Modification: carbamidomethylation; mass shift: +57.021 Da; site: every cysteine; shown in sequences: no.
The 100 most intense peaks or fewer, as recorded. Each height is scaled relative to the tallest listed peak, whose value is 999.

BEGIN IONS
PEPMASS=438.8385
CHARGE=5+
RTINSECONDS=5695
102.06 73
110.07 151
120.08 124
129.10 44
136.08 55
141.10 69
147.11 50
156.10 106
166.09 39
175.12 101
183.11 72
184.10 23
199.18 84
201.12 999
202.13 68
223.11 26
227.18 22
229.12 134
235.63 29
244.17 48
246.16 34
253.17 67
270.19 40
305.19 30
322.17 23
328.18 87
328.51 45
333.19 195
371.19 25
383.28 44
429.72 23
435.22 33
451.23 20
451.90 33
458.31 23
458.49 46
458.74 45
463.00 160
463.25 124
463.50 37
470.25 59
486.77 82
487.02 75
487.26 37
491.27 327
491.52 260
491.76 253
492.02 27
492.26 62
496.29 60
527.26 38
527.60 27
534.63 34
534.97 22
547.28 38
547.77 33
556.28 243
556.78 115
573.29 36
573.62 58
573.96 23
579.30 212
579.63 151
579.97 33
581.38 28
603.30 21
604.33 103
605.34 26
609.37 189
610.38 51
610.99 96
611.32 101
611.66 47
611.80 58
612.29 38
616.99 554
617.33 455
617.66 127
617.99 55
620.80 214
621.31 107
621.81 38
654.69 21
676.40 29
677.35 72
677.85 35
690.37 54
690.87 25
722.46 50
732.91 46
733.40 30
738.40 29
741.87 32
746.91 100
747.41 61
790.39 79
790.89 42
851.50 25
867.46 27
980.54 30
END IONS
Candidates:
#1 DILLRPELEELRNEHSAR (confidence 0.99)
Elemental formula: C93H156N30O31 | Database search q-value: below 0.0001 | Taxon: Mus musculus
Peak annotations:
ion	m/z
immonium E	102.06
immonium H	110.07
y1	175.12
int IL-28	199.18
a2	201.12
a2 13C	202.13
int IL	227.18
b2	229.12
y4(2+)	235.63
y2	246.16
int LR	270.19
y8(3+)	328.18
y8(3+) 13C	328.51
y3	333.19
y9(3+)	371.19
int LLR	383.28
y7(2+)	435.22
y11(3+)	451.90
y4	470.25
int LRPE	496.29
y13(3+)	527.26
y13(3+) 13C	527.60
y9-18(2+)	547.28
y9(2+)	556.28
y9(2+) 13C	556.78
y14(3+)	579.30
y14(3+) 13C	579.63
y14(3+) 13C2	579.97
y10-18(2+)	611.80
y15(3+)	616.99
y15(3+) 13C	617.33
y15(3+) 13C2	617.66
y15(3+) 13C3	617.99
y10(2+)	620.80
y10(2+) 13C	621.31
y10(2+) 13C2	621.81
y16(3+)	654.69
y11(2+)	677.35
y11(2+) 13C	677.85
y12(2+)	741.87
y13(2+)	790.39
y13(2+) 13C	790.89

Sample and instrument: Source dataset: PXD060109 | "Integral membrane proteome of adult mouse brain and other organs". The sample material stems from Mus musculus. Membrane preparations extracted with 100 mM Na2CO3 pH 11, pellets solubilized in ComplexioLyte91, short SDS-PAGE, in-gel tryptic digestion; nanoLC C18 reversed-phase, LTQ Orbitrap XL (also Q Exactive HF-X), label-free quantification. Sample details: genotype: wild type; material: lung; extract: integral membrane fraction (carbonate-extracted); time: adult. Digestion protease: trypsin.